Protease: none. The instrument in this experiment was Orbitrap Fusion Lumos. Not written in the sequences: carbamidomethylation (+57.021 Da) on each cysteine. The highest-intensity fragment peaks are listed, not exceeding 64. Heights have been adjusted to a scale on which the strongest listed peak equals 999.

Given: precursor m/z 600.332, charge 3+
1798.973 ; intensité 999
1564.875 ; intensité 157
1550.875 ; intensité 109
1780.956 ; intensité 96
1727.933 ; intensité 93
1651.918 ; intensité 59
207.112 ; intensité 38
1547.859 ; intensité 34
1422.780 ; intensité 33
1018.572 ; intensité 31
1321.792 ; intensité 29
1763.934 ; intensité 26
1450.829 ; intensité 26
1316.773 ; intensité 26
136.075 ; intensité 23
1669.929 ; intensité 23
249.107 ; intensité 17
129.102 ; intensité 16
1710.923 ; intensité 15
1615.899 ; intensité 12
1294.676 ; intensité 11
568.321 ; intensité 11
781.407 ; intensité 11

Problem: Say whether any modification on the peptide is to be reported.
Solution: No, there is none to report.

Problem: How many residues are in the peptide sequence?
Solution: It contains 14 residues.

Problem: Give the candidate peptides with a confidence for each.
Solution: AYNEKRKKFEKKTE
Assignment confidence: 0.99

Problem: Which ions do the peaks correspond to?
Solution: 249.11 -> y2+, 781.41 -> y6+, 1321.79 -> y10+, 1450.83 -> y11+, 1564.88 -> y12+, 1727.93 -> y13+, 1018.57 -> b8+, 1294.68 -> b10+, 1422.78 -> b11+, 1550.88 -> b12+, 1651.92 -> b13+, 1547.86 -> y12-NH3+, 1710.92 -> y13-NH3+, 207.11 -> a2+, 1798.97 -> prec+, 136.08 -> imm. Y